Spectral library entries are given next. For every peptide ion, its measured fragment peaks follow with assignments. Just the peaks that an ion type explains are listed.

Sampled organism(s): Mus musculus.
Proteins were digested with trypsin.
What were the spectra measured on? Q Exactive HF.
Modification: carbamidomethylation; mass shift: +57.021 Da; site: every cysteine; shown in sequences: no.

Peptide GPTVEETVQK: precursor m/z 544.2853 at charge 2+
101.07=7.2 imm Q
102.06=2.2 imm E
127.09=83.2 a2
129.10=29.2 y1-H2O
130.09=7.9 y1-NH3
147.11=25.7 y1
155.08=63.3 b2
171.11=4.1 int. PT-CO
173.13=18.3 int. TV-CO
181.10=2.1 int. PT-H2O
183.11=17.6 int. TV-H2O
199.11=3.5 int. PT
201.12=13.0 int. TV
228.13=12.9 a3
238.12=30.6 b3-H2O
256.13=48.0 b3
257.16=13.6 y2-H2O
258.14=25.6 y2-NH3
275.17=30.6 y2
327.20=14.0 a4
337.19=15.7 b4-H2O
355.20=2.6 b4
374.24=10.6 y3
458.24=3.8 y8-H2O 2+
459.21=4.4 int. TVEE
475.29=23.0 y4
515.77=17.7 y9 2+
535.28=3.6 prec-H2O 2+
586.32=3.8 y5-H2O
604.33=25.4 y5
715.36=13.6 y6-H2O
733.37=100.0 y6
832.44=61.4 y7
933.49=62.3 y8
Posterior probability: 99%

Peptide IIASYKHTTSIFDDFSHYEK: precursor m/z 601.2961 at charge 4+
110.07=13.3 imm H
120.08=56.2 imm F
129.10=26.4 y1-H2O
130.09=9.7 y1-NH3
131.08=3.5 int. AS-CO
136.08=14.9 imm Y
147.11=14.6 y1
157.13=6.8 int. IA-CO
159.08=2.9 int. AS
173.13=6.9 int. SI-CO
185.13=3.6 int. IA
199.18=100.0 a2
201.12=2.7 int. SI
225.10=2.1 int. SH
227.18=27.6 b2
233.16=2.4 int. IF-CO
235.11=3.3 int. FS
258.15=5.1 y2-H2O
261.16=2.2 int. IF
263.10=2.2 int. FD
276.16=2.6 y2
292.17=2.7 int. YK
301.13=2.2 int. HY
378.13=3.3 int. FDD
405.69=7.4 y6 2+
430.17=1.9 int. HYE
463.21=6.2 y7 2+
520.72=1.9 y8 2+
576.28=9.7 y4
594.25=11.1 y9 2+
663.31=11.2 y5
726.00=9.5 y18 3+
726.34=14.8 y18 3+ isotope
810.38=7.9 y6
863.89=2.2 y14 2+
864.39=2.8 y14 2+ isotope
925.41=13.5 y7
1022.42=2.3 y8-H2O
1040.43=25.2 y8
1169.48=2.1 y9-H2O
1187.50=28.1 y9
1300.59=2.5 y10
1387.61=2.5 y11
Posterior probability: 99%

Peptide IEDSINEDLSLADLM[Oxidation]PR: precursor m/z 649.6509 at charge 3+
102.06=6.4 imm E
173.13=35.2 int. SI-CO
175.12=5.9 y1
183.11=8.8 int. SI-H2O
201.12=26.7 int. SI
215.14=32.3 a2
243.13=27.2 b2
244.09=7.5 int. NE
255.14=5.4 y2-NH3
272.17=30.0 y2
358.16=6.2 b3
359.12=19.0 int. NED
419.21=21.4 y3
427.18=17.2 b4-H2O
445.19=20.2 b4
468.29=17.7 y4-CH4SO
530.28=8.1 a5
532.29=28.9 y4
540.27=18.1 b5-H2O
558.28=9.9 b5
583.32=40.0 y5-CH4SO
647.32=52.4 y5
654.36=52.0 y6-CH4SO
672.32=8.6 b6
718.35=100.0 y6
767.44=19.9 y7-CH4SO
831.44=24.0 y7
854.47=27.0 y8-CH4SO
899.37=6.1 b8-NH3
916.39=30.0 b8
918.47=46.4 y8
1098.49=7.6 b10-H2O
Posterior probability: 99%